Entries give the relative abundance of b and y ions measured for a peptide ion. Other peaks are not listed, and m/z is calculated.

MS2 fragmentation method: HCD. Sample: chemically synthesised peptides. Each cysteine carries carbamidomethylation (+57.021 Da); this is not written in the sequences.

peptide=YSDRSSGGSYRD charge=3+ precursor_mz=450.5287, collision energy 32
1) m/z:251.10 height:1 id:b2
2) m/z:270.62 height:2 id:y4(2+)
3) m/z:290.15 height:2 id:y2
4) m/z:453.21 height:4 id:y3
5) m/z:492.73 height:19 id:y9(2+)
6) m/z:540.24 height:4 id:y4
7) m/z:550.24 height:20 id:y10(2+)
8) m/z:593.76 height:100 id:y11(2+)
9) m/z:597.26 height:4 id:y5
10) m/z:654.28 height:7 id:y6
11) m/z:741.32 height:3 id:y7
12) m/z:810.34 height:2 id:b8
13) m/z:828.35 height:6 id:y8
14) m/z:897.37 height:2 id:b9

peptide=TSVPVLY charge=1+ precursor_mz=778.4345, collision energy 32
1) m/z:182.08 height:13 id:y1
2) m/z:189.09 height:11 id:b2
3) m/z:288.16 height:9 id:b3
4) m/z:295.17 height:86 id:y2
5) m/z:385.21 height:25 id:b4
6) m/z:394.23 height:7 id:y3
7) m/z:491.29 height:100 id:y4
8) m/z:590.35 height:6 id:y5

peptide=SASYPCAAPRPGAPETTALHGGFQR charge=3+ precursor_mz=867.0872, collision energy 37
1) m/z:159.08 height:38 id:b2
2) m/z:175.12 height:16 id:y1
3) m/z:246.11 height:41 id:b3
4) m/z:303.18 height:2 id:y2
5) m/z:351.18 height:17 id:y6(2+)
6) m/z:407.72 height:2 id:y7(2+)
7) m/z:450.25 height:2 id:y3
8) m/z:493.76 height:1 id:y9(2+)
9) m/z:507.27 height:7 id:y4
10) m/z:544.29 height:3 id:y10(2+)
11) m/z:564.29 height:32 id:y5
12) m/z:657.33 height:4 id:y12(2+)
13) m/z:701.35 height:28 id:y6
14) m/z:721.36 height:2 id:y14(2+)
15) m/z:769.89 height:3 id:y15(2+)
16) m/z:814.43 height:14 id:y7
17) m/z:847.94 height:1 id:y16(2+)
18) m/z:885.47 height:8 id:y8
19) m/z:896.47 height:18 id:y17(2+)
20) m/z:931.98 height:15 id:y18(2+)
21) m/z:967.50 height:17 id:y19(2+)
22) m/z:986.52 height:6 id:y9
23) m/z:1018.49 height:2 id:b20(2+)
24) m/z:1047.52 height:23 id:y20(2+)
25) m/z:1087.56 height:18 id:y10
26) m/z:1096.04 height:100 id:y21(2+)
27) m/z:1177.58 height:6 id:y22(2+)
28) m/z:1213.07 height:1 id:b24(2+)
29) m/z:1216.61 height:2 id:y11
30) m/z:1221.09 height:6 id:y23(2+)
31) m/z:1313.66 height:8 id:y12
32) m/z:1384.70 height:2 id:y13
33) m/z:1538.77 height:11 id:y15

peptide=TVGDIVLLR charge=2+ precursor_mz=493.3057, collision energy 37
1) m/z:175.12 height:14 id:y1
2) m/z:201.12 height:14 id:b2
3) m/z:258.14 height:2 id:b3
4) m/z:288.20 height:2 id:y2
5) m/z:373.17 height:2 id:b4
6) m/z:401.29 height:6 id:y3
7) m/z:500.36 height:13 id:y4
8) m/z:613.44 height:32 id:y5
9) m/z:728.47 height:8 id:y6
10) m/z:785.49 height:100 id:y7
11) m/z:884.56 height:3 id:y8

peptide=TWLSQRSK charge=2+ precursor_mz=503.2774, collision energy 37
1) m/z:147.11 height:14 id:y1
2) m/z:234.14 height:2 id:y2
3) m/z:288.13 height:42 id:b2
4) m/z:359.71 height:3 id:y6(2+)
5) m/z:390.25 height:3 id:y3
6) m/z:452.75 height:3 id:y7(2+)
7) m/z:518.30 height:8 id:y4
8) m/z:605.34 height:63 id:y5
9) m/z:718.42 height:100 id:y6
10) m/z:904.50 height:5 id:y7

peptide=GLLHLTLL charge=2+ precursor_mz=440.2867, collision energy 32
1) m/z:132.10 height:100 id:y1
2) m/z:171.11 height:4 id:b2
3) m/z:245.19 height:17 id:y2
4) m/z:284.20 height:3 id:b3
5) m/z:318.20 height:4 id:b6(2+)
6) m/z:421.26 height:38 id:b4
7) m/z:534.34 height:34 id:b5
8) m/z:635.39 height:76 id:b6
9) m/z:709.46 height:3 id:y6
10) m/z:748.47 height:18 id:b7

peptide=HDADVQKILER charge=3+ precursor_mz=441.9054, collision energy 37
1) m/z:175.12 height:46 id:y1
2) m/z:253.09 height:48 id:b2
3) m/z:304.16 height:11 id:y2
4) m/z:324.13 height:10 id:b3
5) m/z:417.25 height:68 id:y3
6) m/z:439.16 height:100 id:b4
7) m/z:530.33 height:81 id:y4
8) m/z:538.23 height:35 id:b5
9) m/z:658.42 height:48 id:y5
10) m/z:666.28 height:11 id:b6
11) m/z:786.48 height:12 id:y6
12) m/z:794.38 height:1 id:b7
13) m/z:885.55 height:1 id:y7

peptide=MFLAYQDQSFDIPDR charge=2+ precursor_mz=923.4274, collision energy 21
1) m/z:175.12 height:3 id:y1
2) m/z:279.12 height:15 id:b2
3) m/z:290.15 height:1 id:y2
4) m/z:387.20 height:100 id:y3
5) m/z:392.20 height:17 id:b3
6) m/z:463.24 height:14 id:b4
7) m/z:500.28 height:13 id:y4
8) m/z:615.31 height:8 id:y5
9) m/z:626.30 height:9 id:b5
10) m/z:692.31 height:3 id:y11(2+)
11) m/z:727.83 height:2 id:y12(2+)
12) m/z:754.36 height:7 id:b6
13) m/z:762.38 height:5 id:y6
14) m/z:784.37 height:13 id:y13(2+)
15) m/z:849.41 height:12 id:y7
16) m/z:857.91 height:2 id:y14(2+)
17) m/z:869.39 height:4 id:b7
18) m/z:977.47 height:7 id:y8
19) m/z:997.44 height:4 id:b8
20) m/z:1084.48 height:3 id:b9
21) m/z:1092.50 height:17 id:y9
22) m/z:1220.55 height:18 id:y10
23) m/z:1231.55 height:3 id:b10
24) m/z:1346.57 height:8 id:b11
25) m/z:1383.62 height:16 id:y11
26) m/z:1454.65 height:9 id:y12
27) m/z:1459.66 height:18 id:b12

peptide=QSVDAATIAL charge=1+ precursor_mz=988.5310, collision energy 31
1) m/z:203.14 height:19 id:y2
2) m/z:216.10 height:62 id:b2
3) m/z:315.17 height:69 id:b3
4) m/z:316.22 height:9 id:y3
5) m/z:430.19 height:97 id:b4
6) m/z:501.23 height:100 id:b5
7) m/z:572.27 height:75 id:b6
8) m/z:673.32 height:88 id:b7
9) m/z:786.40 height:28 id:b8
10) m/z:857.44 height:28 id:b9